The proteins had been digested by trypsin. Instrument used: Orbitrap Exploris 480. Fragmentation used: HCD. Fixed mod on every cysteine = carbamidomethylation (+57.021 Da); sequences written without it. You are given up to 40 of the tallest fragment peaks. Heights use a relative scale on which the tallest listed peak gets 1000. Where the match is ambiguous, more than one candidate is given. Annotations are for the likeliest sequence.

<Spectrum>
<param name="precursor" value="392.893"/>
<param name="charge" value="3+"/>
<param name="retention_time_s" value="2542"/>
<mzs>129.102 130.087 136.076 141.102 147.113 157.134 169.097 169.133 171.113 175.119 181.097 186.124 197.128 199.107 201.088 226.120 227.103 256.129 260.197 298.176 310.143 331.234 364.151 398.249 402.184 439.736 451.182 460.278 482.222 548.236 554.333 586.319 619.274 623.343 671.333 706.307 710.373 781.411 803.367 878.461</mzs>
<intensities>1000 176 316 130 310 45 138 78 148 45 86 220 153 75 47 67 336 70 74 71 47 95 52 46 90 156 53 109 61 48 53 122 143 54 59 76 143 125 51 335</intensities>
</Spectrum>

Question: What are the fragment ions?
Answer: 147.113 -> y1, 260.197 -> y2, 331.234 -> y3, 460.278 -> y4, 623.343 -> y5, 710.373 -> y6, 781.411 -> y7, 878.461 -> y8, 439.736 -> y8 2+, 171.113 -> b2, 554.333 -> b6, 129.102 -> y1-H2O, 130.087 -> y1-NH3, 141.102 -> b3-H2O 2+, 169.097 -> int(PA), 186.124 -> int(GK), 201.088 -> int(EA), 256.129 -> int(PAS), 364.151 -> int(YEA), 451.182 -> int(ASYE), 548.236 -> int(PASYE), 619.274 -> int(PASYEA), 136.076 -> Y immonium

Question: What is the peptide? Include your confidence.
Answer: LGKPASYEAIK
Match confidence: very high
Next best: none

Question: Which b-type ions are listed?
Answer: b2 and b6.